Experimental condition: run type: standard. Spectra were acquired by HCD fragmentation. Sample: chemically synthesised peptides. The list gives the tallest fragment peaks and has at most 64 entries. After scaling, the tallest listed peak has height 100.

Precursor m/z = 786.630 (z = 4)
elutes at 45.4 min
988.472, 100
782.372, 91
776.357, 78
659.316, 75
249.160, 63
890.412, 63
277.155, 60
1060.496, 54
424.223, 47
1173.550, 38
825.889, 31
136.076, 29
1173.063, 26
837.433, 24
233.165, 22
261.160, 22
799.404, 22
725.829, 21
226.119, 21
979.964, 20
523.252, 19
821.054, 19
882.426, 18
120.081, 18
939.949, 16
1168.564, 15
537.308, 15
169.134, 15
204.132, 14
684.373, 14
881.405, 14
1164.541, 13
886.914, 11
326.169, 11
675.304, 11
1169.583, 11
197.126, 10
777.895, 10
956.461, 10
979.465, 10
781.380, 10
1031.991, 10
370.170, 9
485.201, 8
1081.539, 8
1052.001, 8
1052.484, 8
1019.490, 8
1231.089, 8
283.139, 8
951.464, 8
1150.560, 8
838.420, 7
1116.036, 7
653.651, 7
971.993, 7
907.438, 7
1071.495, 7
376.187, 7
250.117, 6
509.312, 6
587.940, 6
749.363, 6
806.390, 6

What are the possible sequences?
1. LYFLFDPQGSPVEVTTTNDHGKQYSDGK | 99%

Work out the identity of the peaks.
y18^2 = 988.472, y22^3 = 782.372, y14^2 = 776.357, y18^3 = 659.316, a2 = 249.160, y16^2 = 890.412, b2 = 277.155, y20^2 = 1060.496, b3 = 424.223, y15^2 = 825.889, imm Y = 136.076, y22^2 = 1173.063, internal-FL-28 = 233.165, internal-FL = 261.160, b6 = 799.404, y13^2 = 725.829, internal-PQ = 226.119, y18-17^2 = 979.964, internal-FLFD = 523.252, y8 = 882.426, imm F = 120.081, y17^2 = 939.949, b10 = 1168.564, b4 = 537.308, y2 = 204.132, b5 = 684.373, y16-18^2 = 881.405, y22-17^2 = 1164.541, internal-PVE = 326.169, y12^2 = 675.304, y26^3 = 956.461, y18-18^2 = 979.465, b6-18 = 781.380, y19^2 = 1031.991, internal-PQGS = 370.170, b9 = 1081.539, y20-17^2 = 1052.001, y9 = 1019.490, internal-PQG = 283.139, b10-18 = 1150.560, y25^3 = 907.438, internal-LFD = 376.187, a4 = 509.312

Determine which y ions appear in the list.
y2, y8, y9, y12, y13, y14, y15, y16, y17, y18, y19, y20, y22, y25 and y26.

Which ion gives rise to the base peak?
m/z 988.472 is due to y18^2, that is, the last 18 residues (PVEVTTTNDHGKQYSDGK), charge 2+.

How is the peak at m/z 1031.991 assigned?
The annotation at m/z 1031.991 is y19^2, which stands for the last 19 residues (SPVEVTTTNDHGKQYSDGK), charge 2+.